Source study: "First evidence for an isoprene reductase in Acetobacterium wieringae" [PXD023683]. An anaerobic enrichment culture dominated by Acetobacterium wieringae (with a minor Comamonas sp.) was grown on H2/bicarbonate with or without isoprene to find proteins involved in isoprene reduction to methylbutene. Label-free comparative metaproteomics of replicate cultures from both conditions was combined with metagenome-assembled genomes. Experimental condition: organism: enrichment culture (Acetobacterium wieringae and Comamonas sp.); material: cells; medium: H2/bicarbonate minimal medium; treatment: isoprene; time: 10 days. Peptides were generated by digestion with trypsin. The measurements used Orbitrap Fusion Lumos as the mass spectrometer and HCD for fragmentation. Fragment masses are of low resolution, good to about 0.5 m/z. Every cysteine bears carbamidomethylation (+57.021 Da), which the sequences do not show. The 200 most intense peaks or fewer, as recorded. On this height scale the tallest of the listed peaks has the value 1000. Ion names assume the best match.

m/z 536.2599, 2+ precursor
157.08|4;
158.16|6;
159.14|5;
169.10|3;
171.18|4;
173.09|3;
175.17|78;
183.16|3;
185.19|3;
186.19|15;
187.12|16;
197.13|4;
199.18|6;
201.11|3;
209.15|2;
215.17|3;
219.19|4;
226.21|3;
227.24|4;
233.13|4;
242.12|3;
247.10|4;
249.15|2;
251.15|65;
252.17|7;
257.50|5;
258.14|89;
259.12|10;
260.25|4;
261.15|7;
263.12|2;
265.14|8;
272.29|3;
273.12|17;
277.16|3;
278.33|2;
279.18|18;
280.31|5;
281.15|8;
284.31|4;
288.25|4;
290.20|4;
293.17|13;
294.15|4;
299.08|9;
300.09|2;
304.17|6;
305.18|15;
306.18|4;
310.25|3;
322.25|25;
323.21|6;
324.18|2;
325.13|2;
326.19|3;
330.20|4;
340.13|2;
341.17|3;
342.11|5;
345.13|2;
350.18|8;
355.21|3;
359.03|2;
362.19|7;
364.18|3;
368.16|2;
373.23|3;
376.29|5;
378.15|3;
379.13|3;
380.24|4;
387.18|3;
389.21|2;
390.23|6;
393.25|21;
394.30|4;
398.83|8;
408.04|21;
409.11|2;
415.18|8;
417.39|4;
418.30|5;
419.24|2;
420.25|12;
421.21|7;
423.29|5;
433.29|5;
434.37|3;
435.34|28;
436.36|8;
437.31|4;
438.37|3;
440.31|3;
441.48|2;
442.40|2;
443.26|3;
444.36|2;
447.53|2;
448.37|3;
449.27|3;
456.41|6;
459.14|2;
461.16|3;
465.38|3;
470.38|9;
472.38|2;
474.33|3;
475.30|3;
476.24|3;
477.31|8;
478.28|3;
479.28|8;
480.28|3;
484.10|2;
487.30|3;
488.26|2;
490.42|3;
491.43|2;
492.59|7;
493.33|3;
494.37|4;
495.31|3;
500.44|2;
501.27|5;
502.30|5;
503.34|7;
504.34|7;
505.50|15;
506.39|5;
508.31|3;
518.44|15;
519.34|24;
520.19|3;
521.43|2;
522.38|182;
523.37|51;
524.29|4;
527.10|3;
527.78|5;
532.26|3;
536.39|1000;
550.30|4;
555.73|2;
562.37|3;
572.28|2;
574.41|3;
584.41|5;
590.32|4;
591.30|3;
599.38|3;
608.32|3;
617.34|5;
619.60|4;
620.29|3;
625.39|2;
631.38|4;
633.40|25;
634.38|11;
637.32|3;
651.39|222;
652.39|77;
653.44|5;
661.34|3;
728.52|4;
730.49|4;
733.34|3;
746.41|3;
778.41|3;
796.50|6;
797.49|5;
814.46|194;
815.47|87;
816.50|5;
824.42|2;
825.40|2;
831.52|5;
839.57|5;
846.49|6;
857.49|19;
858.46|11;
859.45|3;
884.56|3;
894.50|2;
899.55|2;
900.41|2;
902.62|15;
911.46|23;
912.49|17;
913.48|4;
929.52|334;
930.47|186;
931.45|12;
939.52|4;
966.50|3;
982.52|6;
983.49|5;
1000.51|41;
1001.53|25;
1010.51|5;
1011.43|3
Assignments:
929.52 y7
651.39 y5
814.46 y6
930.47 y7 M+1
522.38 y4
258.14 b3
815.47 y6 M+1
175.17 y1
652.39 y5 M+1
523.37 y4 M+1
1000.51 y8
435.34 y3
322.25 y2
1001.53 y8 M+1
633.40 y5-H2O
911.46 y7-H2O
393.25 a4
305.18 y2-NH3
634.38 y5-H2O M+1
436.36 y3 M+1
421.21 b4
Possible sequences:
#1 AADYESLFR, probability 50%
#2 AADYESIFR, probability 50%
Precursor neutral mass: 1070.505 Da